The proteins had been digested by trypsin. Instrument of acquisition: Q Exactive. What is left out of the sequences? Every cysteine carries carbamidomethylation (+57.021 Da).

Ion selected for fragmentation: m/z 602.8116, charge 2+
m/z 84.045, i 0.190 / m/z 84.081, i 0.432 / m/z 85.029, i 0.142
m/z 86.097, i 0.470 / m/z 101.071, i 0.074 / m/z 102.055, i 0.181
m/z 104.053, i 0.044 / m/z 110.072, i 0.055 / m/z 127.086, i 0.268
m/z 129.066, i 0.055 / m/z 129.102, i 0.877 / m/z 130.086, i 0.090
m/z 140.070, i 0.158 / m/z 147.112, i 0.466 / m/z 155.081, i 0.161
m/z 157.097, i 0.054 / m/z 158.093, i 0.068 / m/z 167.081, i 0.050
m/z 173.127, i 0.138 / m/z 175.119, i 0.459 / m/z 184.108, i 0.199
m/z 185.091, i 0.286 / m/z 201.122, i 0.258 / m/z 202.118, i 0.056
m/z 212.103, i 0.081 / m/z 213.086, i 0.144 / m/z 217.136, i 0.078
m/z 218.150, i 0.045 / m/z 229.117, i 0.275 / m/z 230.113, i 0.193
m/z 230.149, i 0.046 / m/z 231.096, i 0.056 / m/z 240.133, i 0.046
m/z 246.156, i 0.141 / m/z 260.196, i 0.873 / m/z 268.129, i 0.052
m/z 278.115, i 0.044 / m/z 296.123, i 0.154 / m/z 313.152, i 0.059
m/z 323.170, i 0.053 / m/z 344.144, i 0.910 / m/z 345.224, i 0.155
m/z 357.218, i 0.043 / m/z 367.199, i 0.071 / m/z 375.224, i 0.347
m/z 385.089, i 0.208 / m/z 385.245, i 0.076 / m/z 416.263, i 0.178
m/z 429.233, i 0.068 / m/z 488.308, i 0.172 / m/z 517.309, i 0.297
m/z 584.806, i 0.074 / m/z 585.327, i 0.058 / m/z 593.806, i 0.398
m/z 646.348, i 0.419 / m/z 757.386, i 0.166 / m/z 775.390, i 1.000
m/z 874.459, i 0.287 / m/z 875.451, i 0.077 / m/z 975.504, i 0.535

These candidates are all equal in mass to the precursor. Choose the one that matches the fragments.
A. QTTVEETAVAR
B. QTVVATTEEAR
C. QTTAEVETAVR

QTTVEETAVAR, listed as A. Totals of matched b and y ions: 10 for A, 4 for B and 5 for C.

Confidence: secure, 99%
Labelled peaks: y1 at 175.119 | y2 at 246.156 | y3 at 345.224 | y4 at 416.263 | y5 at 517.309 | y6 at 646.348 | y7 at 775.390 | y8 at 874.459 | y9 at 975.504 | b2 at 230.113 | y1-NH3 at 158.093 | y7-H2O at 757.386 | b2-H2O at 212.103 | b2-NH3 at 213.086 | b3-H2O at 313.152 | a1 at 101.071 | a2 at 202.118 | precursor-H2O^2+ at 593.806 | Imm-E-H2O at 84.045 | Imm-E at 102.055